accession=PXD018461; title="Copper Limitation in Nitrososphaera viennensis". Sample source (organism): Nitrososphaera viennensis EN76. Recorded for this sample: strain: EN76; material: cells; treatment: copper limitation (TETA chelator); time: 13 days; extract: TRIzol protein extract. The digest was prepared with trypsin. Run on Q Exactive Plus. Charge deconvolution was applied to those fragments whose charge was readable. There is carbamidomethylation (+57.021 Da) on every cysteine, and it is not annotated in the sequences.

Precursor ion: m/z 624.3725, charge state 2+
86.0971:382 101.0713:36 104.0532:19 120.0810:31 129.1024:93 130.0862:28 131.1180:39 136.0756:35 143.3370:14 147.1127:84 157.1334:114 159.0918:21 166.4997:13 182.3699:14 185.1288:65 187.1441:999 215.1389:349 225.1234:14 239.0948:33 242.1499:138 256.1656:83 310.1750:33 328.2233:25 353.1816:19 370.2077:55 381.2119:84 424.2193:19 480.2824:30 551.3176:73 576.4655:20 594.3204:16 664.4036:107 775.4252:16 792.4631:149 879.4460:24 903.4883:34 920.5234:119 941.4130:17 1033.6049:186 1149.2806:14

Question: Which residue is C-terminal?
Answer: K (lysine).

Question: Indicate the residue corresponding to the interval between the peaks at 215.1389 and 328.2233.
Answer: The peaks are 113.0844 apart, matching leucine or isoleucine (L/I) with residue mass 113.0841.

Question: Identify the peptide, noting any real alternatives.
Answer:
  TILQQLAVAYK [0.99]

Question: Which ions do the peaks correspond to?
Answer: 86.0971 [Imm-L/I], 101.0713 [Imm-Q], 129.1024 [y1-H2O], 130.0862 [y1-NH3], 136.0756 [Imm-Y], 147.1127 [y1], 157.1334 [internal LA-CO], 185.1288 [internal LA], 187.1441 [a2], 215.1389 [b2], 242.1499 [internal LQ], 310.1750 [y2], 328.2233 [b3], 370.2077 [internal LQQ], 381.2119 [y3], 480.2824 [y4], 551.3176 [y5], 664.4036 [y6], 792.4631 [y7], 903.4883 [y8-NH3], 920.5234 [y8], 1033.6049 [y9]

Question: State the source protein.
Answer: Spermatogenesis-associated protein 20-like TRX domain-containing protein (NVIE_010510, A0A060HIB3), residues 68 to 78.

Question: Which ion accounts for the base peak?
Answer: That's a2 at m/z 187.1441, in other words the first 2 residues (TI), charge 1+, minus CO.

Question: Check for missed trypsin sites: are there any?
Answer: None were missed.